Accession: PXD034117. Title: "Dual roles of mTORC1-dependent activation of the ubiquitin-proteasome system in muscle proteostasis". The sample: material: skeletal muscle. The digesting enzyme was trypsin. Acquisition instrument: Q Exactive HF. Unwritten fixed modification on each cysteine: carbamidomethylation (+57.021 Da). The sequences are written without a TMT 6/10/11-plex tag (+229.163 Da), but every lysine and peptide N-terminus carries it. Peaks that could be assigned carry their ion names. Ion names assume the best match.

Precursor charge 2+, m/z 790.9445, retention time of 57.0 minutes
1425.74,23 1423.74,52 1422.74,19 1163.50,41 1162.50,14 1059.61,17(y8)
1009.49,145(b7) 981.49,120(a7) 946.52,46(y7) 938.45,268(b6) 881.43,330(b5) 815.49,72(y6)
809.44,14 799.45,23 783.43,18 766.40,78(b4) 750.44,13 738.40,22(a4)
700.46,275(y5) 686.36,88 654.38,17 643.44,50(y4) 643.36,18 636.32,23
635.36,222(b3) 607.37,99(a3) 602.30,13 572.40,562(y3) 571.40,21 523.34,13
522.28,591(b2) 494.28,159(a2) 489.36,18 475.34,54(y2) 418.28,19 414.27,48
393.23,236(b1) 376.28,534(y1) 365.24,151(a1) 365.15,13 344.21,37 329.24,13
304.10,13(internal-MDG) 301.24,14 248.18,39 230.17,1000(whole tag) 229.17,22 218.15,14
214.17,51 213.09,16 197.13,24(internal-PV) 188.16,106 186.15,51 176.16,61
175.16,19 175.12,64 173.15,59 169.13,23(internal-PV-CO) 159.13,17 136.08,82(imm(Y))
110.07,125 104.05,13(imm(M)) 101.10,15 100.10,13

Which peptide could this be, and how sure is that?
YEIMDGAPVK (99%)

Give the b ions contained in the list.
b1, b2, b3, b4, b5, b6 and b7.

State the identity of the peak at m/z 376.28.
m/z 376.28 = y1; the last residue (K), charge 1+.

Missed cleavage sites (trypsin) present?
None.

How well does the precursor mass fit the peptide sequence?
The calculated m/z comes out at 790.9416, for an error of +3.7 ppm.